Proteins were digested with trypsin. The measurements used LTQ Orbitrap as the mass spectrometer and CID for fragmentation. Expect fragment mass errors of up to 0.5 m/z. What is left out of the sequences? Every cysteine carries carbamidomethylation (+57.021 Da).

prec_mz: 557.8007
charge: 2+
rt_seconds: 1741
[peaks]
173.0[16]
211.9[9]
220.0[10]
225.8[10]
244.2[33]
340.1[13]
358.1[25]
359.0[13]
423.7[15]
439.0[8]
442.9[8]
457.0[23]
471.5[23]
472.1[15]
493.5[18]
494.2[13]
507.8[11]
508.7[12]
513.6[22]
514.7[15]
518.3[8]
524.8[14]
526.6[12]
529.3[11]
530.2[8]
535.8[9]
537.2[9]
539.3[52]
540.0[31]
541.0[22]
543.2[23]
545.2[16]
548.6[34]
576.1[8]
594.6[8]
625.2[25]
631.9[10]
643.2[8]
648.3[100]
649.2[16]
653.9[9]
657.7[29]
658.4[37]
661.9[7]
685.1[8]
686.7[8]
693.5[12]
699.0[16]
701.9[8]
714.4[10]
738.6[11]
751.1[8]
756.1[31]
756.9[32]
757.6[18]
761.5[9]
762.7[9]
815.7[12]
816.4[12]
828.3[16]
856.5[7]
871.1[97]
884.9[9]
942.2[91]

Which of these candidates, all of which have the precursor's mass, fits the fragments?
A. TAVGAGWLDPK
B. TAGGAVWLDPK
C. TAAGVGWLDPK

Choose B, TAGGAVWLDPK.

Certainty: 99%
Fragment annotation: 173.0 -> b2, 211.9 -> b3-H2O, 244.2 -> y2, 358.1 -> b5, 439.0 -> b6-H2O, 457.0 -> b6, 472.1 -> y4, 548.6 -> parent-H2O^2+, 625.2 -> b7-H2O, 643.2 -> b7, 658.4 -> y5, 756.1 -> b8, 828.3 -> y7, 871.1 -> b9, 942.2 -> y9